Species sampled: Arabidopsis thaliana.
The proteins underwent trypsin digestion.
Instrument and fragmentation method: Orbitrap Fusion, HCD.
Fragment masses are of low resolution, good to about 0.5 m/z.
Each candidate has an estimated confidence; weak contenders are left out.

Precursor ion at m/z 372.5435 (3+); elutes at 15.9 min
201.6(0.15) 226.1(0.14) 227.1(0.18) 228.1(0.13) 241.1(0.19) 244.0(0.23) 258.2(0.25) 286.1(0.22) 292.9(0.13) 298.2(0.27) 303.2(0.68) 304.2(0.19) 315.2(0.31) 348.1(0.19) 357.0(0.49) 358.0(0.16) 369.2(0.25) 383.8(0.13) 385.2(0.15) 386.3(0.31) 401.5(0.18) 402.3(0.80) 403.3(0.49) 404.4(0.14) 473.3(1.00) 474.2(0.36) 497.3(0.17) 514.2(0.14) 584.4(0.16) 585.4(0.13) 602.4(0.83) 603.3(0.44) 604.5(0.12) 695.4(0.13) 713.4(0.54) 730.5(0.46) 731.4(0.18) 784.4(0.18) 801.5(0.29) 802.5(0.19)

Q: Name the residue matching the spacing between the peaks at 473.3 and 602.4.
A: The gap is 129.1, which matches glutamate (E), residue mass 129.0.

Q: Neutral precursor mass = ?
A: It comes to 1114.609 Da, via (m/z − 1.00728) × 3.

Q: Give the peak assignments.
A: 303.2 = y2+ +KR | 402.3 = y3+ +V | 473.3 = y4+ +A | 602.4 = y5+ +E | 730.5 = y6+ +Q | 801.5 = y7+ +A | 401.5 = y7++ | 244.0 = b2+ +KD | 315.2 = b3+ +A | 386.3 = b4+ +A | 514.2 = b5+ +Q | 286.1 = y2-NH3+ | 385.2 = y3-NH3+ | 584.4 = y5-H2O+ | 784.4 = y7-NH3+ | 226.1 = b2-H2O+ | 227.1 = b2-NH3+ | 298.2 = b3-NH3+ | 369.2 = b4-NH3+ | 201.6 = y3++ or y5+++ | 474.2 = y4+ iso1 | 603.3 = y5+ iso1 | 731.4 = y6+ iso1

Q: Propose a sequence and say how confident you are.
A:
1. KDAAQEAVKR (prob. 99%)

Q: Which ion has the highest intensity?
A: The identity of the m/z 473.3 peak is y4+: the last 4 residues (AVKR), charge 1+.